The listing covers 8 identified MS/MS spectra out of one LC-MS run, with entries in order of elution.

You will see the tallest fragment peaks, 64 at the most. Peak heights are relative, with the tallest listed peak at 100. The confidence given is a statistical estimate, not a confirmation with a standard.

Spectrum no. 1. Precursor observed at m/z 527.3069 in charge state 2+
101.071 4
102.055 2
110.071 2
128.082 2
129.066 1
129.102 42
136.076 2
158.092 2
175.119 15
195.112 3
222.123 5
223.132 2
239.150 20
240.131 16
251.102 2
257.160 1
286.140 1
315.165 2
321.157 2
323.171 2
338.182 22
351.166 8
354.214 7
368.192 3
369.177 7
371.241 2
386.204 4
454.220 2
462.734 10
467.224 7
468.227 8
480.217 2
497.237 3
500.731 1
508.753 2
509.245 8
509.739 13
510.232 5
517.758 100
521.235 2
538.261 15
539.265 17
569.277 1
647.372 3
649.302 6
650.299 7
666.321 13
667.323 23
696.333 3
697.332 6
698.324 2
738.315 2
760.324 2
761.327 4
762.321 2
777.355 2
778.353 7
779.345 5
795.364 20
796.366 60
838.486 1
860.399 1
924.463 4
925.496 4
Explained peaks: 838.49 y(7), 925.50 y(8) +S, 129.10 y(1)-18, 136.08 imm Y
Sequence: KSYTAVTRK
Probability correct: 0.90
Molecular formula: C46H80N14O14 | Precursor error: +1.3 ppm | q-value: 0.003 | From protein: Uncharacterized protein (Amuc_1599, B2ULN2)
Further peaks fit a co-eluting peptide: QKEQAEYR, 2+, precursor 526.26. Ions: 175.12 y(1), 257.16 b(2), 338.18 y(2), 386.20 b(3), 467.22 y(3), 538.26 y(4), 666.32 y(5), 795.36 y(6)

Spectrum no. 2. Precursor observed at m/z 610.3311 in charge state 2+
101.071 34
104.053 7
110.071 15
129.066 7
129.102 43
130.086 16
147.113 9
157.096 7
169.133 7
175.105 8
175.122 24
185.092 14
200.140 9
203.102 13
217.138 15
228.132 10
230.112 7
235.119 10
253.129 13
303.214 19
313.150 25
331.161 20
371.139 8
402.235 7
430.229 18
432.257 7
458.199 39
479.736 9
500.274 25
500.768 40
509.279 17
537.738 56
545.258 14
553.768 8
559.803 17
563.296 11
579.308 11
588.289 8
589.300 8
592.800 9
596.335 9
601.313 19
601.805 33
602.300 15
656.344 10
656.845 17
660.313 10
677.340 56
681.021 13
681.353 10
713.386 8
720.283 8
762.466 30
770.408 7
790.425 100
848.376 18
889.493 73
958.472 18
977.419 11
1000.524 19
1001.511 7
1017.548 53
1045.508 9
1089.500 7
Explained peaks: 303.21 y(2) +KR, 432.26 y(3) +E, 563.30 y(4) +M, 677.34 y(5) +N, 790.43 y(6) +I, 889.49 y(7) +V, 1017.55 y(8) +Q, 509.28 y(8)^2, 559.80 y(9)^2 +T, 203.10 b(2) +TT, 331.16 b(3) +Q, 430.23 b(4) +V, 660.31 y(5)-17, 1000.52 y(8)-17, 500.27 y(8)-18^2, 500.77 y(8)-17^2, 185.09 b(2)-18, 313.15 b(3)-18, 175.11 a(2), 402.24 a(4), 200.14 internal QV-28, 228.13 internal QV, 230.11 internal TQ, 101.07 imm Q, 104.05 imm M
Sequence: TTQVINMEKR
Probability correct: 0.99
Molecular formula: C50H90N16O17S | Precursor error: +7.0 ppm | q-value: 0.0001 | From protein: Uncharacterized protein (Amuc_1478, B2UL27)

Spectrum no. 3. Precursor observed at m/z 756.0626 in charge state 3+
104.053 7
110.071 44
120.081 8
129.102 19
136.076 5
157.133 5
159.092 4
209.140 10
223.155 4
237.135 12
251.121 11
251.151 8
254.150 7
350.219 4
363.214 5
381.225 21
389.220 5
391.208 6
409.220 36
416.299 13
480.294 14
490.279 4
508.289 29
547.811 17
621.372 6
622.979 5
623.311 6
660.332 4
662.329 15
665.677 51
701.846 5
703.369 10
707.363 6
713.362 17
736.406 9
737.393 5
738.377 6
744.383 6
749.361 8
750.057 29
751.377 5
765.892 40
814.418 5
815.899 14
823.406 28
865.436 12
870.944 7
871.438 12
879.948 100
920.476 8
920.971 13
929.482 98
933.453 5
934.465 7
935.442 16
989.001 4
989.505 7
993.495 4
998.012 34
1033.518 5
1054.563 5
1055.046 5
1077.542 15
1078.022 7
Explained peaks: 416.30 y(3) +RLK, 547.81 y(8)^2, 765.89 y(12)^2, 823.41 y(13)^2 +D, 879.95 y(14)^2 +L, 929.48 y(15)^2 +V, 998.01 y(16)^2 +H, 665.68 y(16)^3, 1054.56 y(17)^2 +L, 703.37 y(17)^3, 409.22 b(4), 508.29 b(5) +V, 621.37 b(6) +L, 736.41 b(7) +D, 129.10 y(1)-18, 870.94 y(14)-18^2, 871.44 y(14)-17^2, 920.48 y(15)-18^2, 920.97 y(15)-17^2, 989.00 y(16)-18^2, 989.51 y(16)-17^2, 254.15 b(3)-18, 391.21 b(4)-18, 490.28 b(5)-18, 381.23 a(4), 480.29 a(5), 750.06 precursor-18^3, 209.14 internal HV-28, 223.16 internal LH-28, 237.14 internal HV, 251.15 internal LH, 350.22 internal LHV, 104.05 imm M, 110.07 imm H, 120.08 imm F, 136.08 imm Y
Sequence: GTLHVLDSSFDRIYMDRLK
Probability correct: 0.90
Molecular formula: C100H160N28O30S | Precursor error: +3.7 ppm | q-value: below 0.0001 | From protein: Phosphoglucomutase/phosphomannomutase alpha/beta/alpha domain I (Amuc_0155, B2ULV5)

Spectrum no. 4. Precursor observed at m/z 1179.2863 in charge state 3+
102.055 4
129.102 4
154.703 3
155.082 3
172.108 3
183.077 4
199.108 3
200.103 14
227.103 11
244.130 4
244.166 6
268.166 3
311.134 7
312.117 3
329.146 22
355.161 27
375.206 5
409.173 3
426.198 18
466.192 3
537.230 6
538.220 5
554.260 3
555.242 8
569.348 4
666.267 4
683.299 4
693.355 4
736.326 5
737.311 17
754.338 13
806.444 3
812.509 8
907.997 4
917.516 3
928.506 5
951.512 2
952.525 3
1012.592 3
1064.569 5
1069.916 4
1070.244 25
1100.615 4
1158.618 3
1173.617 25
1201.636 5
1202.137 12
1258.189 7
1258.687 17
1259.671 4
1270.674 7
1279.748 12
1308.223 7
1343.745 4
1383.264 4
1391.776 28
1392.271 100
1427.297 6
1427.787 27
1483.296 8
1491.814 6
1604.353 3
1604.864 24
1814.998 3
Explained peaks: 244.17 y(2) +PK, 375.21 y(3) +M, 812.51 y(7), 1012.59 y(9) +AE, 1279.75 y(12) +PAV, 1100.62 y(21)^2, 1201.64 y(23)^2 +SD, 1258.19 y(24)^2 +I, 1604.35 y(31)^2, 200.10 b(2) +QA, 329.15 b(3) +E, 426.20 b(4) +P, 555.24 b(5) +E, 683.30 b(6) +Q, 754.34 b(7) +A, 129.10 y(1)-18, 183.08 b(2)-17, 311.13 b(3)-18, 312.12 b(3)-17, 409.17 b(4)-17, 537.23 b(5)-18, 538.22 b(5)-17, 666.27 b(6)-17, 736.33 b(7)-18, 737.31 b(7)-17, 172.11 a(2), 1173.62 precursor-17^3, 199.11 internal EP-28, 227.10 internal EP, 268.17 internal PAV, 355.16 internal PEQ, 569.35 internal PKLVM, 102.06 imm E, 1202.14 y(23)^2 isotope, 1258.69 y(24)^2 isotope
Sequence: QAEPEQAPAVISDATTIGEGYKPAVAEPKLVMPK
Probability correct: 0.90
Molecular formula: C157H255N39O51S | Precursor error: +2.6 ppm | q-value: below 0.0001 | From protein: Protein translocase subunit SecA (secA, B2UPV6)

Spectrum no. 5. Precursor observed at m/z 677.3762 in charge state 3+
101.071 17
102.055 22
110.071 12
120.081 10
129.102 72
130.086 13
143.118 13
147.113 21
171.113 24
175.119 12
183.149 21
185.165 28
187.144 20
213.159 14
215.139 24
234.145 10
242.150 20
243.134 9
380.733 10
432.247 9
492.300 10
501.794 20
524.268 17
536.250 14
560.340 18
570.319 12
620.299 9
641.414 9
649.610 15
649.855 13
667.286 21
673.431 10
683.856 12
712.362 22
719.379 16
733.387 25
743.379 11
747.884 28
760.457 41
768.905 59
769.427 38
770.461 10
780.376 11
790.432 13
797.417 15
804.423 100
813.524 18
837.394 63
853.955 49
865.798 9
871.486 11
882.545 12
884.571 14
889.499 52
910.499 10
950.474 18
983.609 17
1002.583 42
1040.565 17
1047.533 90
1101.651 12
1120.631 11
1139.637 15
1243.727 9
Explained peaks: 175.12 y(1) +R, 536.25 y(4) +EMT, 667.29 y(5) +M, 780.38 y(6) +L, 837.39 y(7) +G, 950.47 y(8) +I, 1047.53 y(9) +P, 524.27 y(9)^2, 882.55 b(8), 492.30 b(9)^2 +T, 101.07 imm Q, 102.06 imm E
Sequence: AKTQVLQITPIGLMEMTR
Probability correct: 0.90
Molecular formula: C88H156N24O26S2 | Precursor error: +0.2 ppm | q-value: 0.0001 | From protein: Ribonuclease G (Amuc_0541, B2UP09)
Further peaks fit a co-eluting peptide: LGADTTKKHAEEALAAVLESIKEGVK, 4+, precursor 677.88. Ions: 147.11 y(1), 171.11 b(2), 242.15 b(3), 432.25 y(4), 560.34 y(5), 760.46 y(7), 889.50 y(8), 1002.58 y(9), 1101.65 y(10), 1243.73 y(12)

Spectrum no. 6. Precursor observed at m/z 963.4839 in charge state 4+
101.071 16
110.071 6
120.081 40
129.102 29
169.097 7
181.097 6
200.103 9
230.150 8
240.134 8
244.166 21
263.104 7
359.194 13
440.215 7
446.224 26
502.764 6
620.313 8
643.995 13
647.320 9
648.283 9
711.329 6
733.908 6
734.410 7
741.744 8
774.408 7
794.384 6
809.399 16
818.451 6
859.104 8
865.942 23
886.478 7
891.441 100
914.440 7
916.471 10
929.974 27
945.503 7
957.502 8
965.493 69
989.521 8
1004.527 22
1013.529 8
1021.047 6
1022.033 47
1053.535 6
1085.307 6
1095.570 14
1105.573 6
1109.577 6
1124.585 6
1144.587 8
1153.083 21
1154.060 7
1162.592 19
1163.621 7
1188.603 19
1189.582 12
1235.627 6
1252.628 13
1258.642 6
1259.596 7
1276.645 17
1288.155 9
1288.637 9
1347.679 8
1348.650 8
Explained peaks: 244.17 y(2) +PK, 647.32 y(6), 794.38 y(7) +F, 891.44 y(8) +P, 446.22 y(8)^2, 1004.53 y(9) +L, 502.76 y(9)^2, 1105.57 y(10) +T, 1162.59 y(11) +G, 1276.65 y(12) +N, 1347.68 y(13) +A, 230.15 b(2) +TK, 359.19 b(3) +E, 809.40 b(15)^2, 865.94 b(16)^2 +I, 929.97 b(17)^2 +Q, 620.31 b(17)^3, 965.49 b(18)^2 +A, 644.00 b(18)^3, 1022.03 b(19)^2 +L, 1095.57 b(20)^2 +F, 1153.08 b(21)^2 +D, 1188.60 b(22)^2 +A, 1252.63 b(23)^2 +Q, 1288.16 b(24)^2 +A, 859.10 b(24)^3, 129.10 y(1)-18, 1144.59 y(11)-18, 1258.64 y(12)-18, 1259.60 y(12)-17, 711.33 b(7)-17, 1013.53 b(19)-17^2, 200.10 internal QA, 263.10 internal FD, 648.28 internal PFTNGM, 101.07 imm Q, 110.07 imm H, 120.08 imm F
Sequence: TKEPGSQGEPLHQDIIQALFDAQANGTLPFTNGMPK
Probability correct: 0.99
Molecular formula: C169H264N46O55S | Precursor error: +1.8 ppm | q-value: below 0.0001 | From protein: Pyruvate flavodoxin/ferredoxin oxidoreductase domain protein (Amuc_0799, B2UQ98)

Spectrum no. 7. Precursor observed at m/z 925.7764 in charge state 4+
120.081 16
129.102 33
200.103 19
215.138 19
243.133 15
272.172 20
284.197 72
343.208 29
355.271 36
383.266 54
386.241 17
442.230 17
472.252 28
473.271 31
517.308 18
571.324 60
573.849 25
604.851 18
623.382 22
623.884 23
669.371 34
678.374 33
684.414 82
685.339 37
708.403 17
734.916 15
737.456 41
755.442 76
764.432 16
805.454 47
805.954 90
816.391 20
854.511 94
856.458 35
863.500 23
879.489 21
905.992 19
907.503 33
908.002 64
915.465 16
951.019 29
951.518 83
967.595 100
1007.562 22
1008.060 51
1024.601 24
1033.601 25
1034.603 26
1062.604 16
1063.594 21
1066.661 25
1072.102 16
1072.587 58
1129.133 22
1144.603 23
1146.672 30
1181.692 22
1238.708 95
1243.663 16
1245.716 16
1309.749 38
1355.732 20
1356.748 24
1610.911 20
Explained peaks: 386.24 y(4), 473.27 y(5) +S, 685.34 y(7) +PD, 816.39 y(8) +M, 915.47 y(9) +V, 1144.60 y(11) +TK, 1243.66 y(12) +V, 1356.75 y(13) +L, 805.45 y(16)^2 +PGV, 907.50 y(18)^2 +GF, 951.02 y(19)^2 +S, 1007.56 y(20)^2 +L, 1610.91 y(32)^2, 284.20 b(3) +LGI, 383.27 b(4) +V, 737.46 b(8), 1033.60 b(11) +PQA, 1146.67 b(12) +L, 129.10 y(1)-18, 355.27 a(4), 442.23 internal AQLE, 120.08 imm F, 805.95 y(16)^2 isotope, 908.00 y(18)^2 isotope, 1008.06 y(20)^2 isotope, 1034.60 b(11) isotope
Sequence: LGIVPGTVPQALVAQLELSGFPGVLVTKVMPDSPAAK
Probability correct: 0.99
Molecular formula: C170H283N41O48S | Precursor error: +2.2 ppm | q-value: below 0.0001 | From protein: PDZ/DHR/GLGF domain protein (Amuc_1844, B2UN50)
Further peaks fit a co-eluting peptide: ITDLKLPSGVTTELAGDVIVAIVEAPR, 3+, precursor 926.53. Ions: 215.14 b(2), 272.17 y(2), 343.21 y(3), 472.25 y(4), 571.32 y(5), 755.44 y(7), 854.51 y(8), 967.60 y(9), 1024.60 b(10), 1066.66 y(10), 1181.69 y(11), 1238.71 y(12), 1309.75 y(13)

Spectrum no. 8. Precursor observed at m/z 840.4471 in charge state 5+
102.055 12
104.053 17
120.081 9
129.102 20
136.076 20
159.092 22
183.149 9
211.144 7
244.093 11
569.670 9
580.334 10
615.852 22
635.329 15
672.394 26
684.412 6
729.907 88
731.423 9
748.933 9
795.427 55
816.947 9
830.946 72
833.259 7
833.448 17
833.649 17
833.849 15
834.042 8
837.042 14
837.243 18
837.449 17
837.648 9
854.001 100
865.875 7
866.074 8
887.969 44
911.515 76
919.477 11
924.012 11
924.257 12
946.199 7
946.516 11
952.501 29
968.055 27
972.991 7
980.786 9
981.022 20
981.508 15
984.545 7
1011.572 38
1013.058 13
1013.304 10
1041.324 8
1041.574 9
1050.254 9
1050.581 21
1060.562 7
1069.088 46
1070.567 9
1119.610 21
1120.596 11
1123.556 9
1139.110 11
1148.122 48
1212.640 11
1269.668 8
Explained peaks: 684.41 y(12)^2, 748.93 y(13)^2 +E, 854.00 y(15)^2 +PL, 569.67 y(15)^3, 911.52 y(16)^2 +D, 968.06 y(17)^2 +I, 1011.57 y(18)^2 +S, 1069.09 y(19)^2 +D, 1119.61 y(20)^2 +T, 1148.12 y(21)^2 +G, 1212.64 y(22)^2 +E, 1269.67 y(23)^2 +N, 580.33 b(10)^2, 615.85 b(11)^2 +A, 672.39 b(12)^2 +I, 729.91 b(13)^2 +D, 795.43 b(14)^2 +M, 830.95 b(15)^2 +A, 887.97 b(16)^2 +N, 635.33 b(17)^3 +E, 1139.11 y(21)-18^2, 1123.56 b(21)-18^2, 837.04 precursor-17^5, 183.15 internal PL-28, 211.14 internal PL, 244.09 internal NE, 102.06 imm E, 104.05 imm M, 136.08 imm Y, 837.24 precursor-17^5 isotope, 837.45 precursor-17^5 2nd isotope, 837.65 precursor-17^5 3rd isotope
Sequence: RSLAERIVYAAIDMANEGTDSIDPLEVITRAIENAKPR
Probability correct: 0.90
Molecular formula: C180H301N53O60S | Precursor error: +3.3 ppm | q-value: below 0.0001 | From protein: Small ribosomal subunit protein uS7 (rpsG, B2UMU3)

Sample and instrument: The sample material stems from Akkermansia muciniphila ATCC BAA-835. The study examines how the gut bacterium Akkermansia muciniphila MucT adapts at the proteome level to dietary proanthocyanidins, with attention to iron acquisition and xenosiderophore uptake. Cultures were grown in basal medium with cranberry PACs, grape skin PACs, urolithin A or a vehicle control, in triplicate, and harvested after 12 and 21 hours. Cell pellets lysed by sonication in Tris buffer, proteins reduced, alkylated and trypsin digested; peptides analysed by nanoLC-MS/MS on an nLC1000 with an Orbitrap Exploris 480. Recorded for this sample: strain: MucT (ATCC BAA-835); material: cells; medium: basal medium; treatment: vehicle control; time: 21 h. Cleavage enzyme: trypsin. MS2 spectra: HCD, acquired on Orbitrap Exploris 480.